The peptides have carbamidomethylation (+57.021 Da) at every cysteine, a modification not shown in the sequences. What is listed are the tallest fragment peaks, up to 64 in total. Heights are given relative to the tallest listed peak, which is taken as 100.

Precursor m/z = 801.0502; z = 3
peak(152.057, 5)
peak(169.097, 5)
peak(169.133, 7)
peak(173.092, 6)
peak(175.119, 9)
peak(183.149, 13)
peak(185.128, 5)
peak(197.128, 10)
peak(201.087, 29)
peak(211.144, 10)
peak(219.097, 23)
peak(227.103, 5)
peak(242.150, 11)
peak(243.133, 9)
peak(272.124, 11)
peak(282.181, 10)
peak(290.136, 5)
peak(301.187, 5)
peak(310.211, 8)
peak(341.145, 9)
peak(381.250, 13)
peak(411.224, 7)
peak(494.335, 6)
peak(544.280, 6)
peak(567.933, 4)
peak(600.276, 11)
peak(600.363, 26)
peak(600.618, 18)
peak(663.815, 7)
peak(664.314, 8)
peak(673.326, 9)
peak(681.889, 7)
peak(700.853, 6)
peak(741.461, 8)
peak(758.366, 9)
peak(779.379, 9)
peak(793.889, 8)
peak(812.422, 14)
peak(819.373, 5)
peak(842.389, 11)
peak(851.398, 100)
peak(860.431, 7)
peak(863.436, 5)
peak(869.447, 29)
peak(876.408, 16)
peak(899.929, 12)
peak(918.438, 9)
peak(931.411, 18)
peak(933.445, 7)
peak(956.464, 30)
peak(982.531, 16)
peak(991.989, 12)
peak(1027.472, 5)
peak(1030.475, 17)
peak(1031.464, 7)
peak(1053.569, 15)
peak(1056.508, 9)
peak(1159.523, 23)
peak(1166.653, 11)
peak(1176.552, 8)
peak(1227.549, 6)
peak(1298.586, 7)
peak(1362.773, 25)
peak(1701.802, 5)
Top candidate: RSTQAEEEVEKLDADPLAEAAE 0.99
Modifications: none
Elemental formula: C99H161N27O42
Precursor mass error: -0.2 ppm
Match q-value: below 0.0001
Observed mass: 2400.129 Da
Order not fixed by the main ion series: R1-A5, K11-L12, A21-E22
Peak annotations:
m/z 219.097: y2
m/z 290.136: y3
m/z 544.280: b5
m/z 673.326: b6
m/z 931.411: b8
m/z 1030.475: b9
m/z 1159.523: b10
m/z 700.853: b12^2
m/z 758.366: b13^2
m/z 793.889: b14^2
m/z 1701.802: b15
m/z 851.398: b15^2
m/z 899.929: b16^2
m/z 956.464: b17^2
m/z 991.989: b18^2
m/z 1056.508: b19^2
m/z 201.087: y2-H2O
m/z 272.124: y3-H2O
m/z 842.389: b15-H2O^2
m/z 183.149: int PL-CO
m/z 185.128: int LA
m/z 211.144: int PL
m/z 282.181: int PLA
m/z 411.224: int PLAE

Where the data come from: Species listed for the study: Alteromonas macleodii and Ruegeria pomeroyi DSS-3. Experimental condition: strain: DSS-3; material: cells; medium: glucose + acetate. Digestion of the proteins employed trypsin. MS used: Orbitrap Fusion.